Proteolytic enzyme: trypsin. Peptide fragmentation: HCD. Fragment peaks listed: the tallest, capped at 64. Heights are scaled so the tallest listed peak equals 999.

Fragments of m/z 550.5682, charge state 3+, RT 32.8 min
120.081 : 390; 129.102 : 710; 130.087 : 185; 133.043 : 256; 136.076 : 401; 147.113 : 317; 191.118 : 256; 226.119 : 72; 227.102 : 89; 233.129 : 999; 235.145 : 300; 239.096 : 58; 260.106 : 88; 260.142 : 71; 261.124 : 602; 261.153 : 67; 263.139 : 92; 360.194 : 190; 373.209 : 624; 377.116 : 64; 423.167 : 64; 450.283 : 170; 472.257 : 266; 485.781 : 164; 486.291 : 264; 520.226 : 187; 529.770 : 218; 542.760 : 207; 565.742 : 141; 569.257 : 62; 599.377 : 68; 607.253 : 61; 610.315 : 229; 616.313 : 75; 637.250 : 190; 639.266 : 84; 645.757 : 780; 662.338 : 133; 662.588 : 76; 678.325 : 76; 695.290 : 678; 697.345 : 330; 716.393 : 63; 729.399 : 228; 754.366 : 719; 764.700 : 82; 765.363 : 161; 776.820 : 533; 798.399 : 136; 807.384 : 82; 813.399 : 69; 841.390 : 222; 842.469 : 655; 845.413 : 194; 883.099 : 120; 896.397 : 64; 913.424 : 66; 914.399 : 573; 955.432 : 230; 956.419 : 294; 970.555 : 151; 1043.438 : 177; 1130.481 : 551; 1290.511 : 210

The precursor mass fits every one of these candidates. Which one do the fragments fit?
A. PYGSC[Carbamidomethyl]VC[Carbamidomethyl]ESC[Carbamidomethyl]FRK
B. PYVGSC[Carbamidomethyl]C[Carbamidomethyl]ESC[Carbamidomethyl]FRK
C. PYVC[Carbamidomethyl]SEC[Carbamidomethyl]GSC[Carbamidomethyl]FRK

Candidate C: PYVC[Carbamidomethyl]SEC[Carbamidomethyl]GSC[Carbamidomethyl]FRK. Series b and y, matched ions: 7 for A, 10 for B and 17 for C.

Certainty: high
Assignments: {"imm F": 120.081, "y1-H2O": 129.102, "y1-NH3": 130.087, "imm C(cam)": 133.043, "imm Y": 136.076, "y1": 147.113, "a2": 233.129, "YV-CO internal": 235.145, "VC[Carbamidomethyl] internal": 260.106, "b2": 261.124, "YV internal": 263.139, "b3": 360.194, "C[Carbamidomethyl]SE internal": 377.116, "YVC[Carbamidomethyl] internal": 423.167, "y3": 450.283, "b4": 520.226, "y9++": 565.742, "b5": 607.253, "y4": 610.315, "y10-NH3++": 637.250, "y10++": 645.757, "y11++": 695.290, "y5": 697.345, "y6": 754.366, "y12++": 776.820, "y7-H2O": 896.397, "y7": 914.399, "y8": 1043.438, "y9": 1130.481, "y10": 1290.511}
Another precursor seems to contribute: MKDQLLPEK (2+, m/z 551.30): b2 260.142, y3 373.209, y4 486.291, y5 599.377, b5 616.313, b6 729.399, y7 842.469, y8 970.555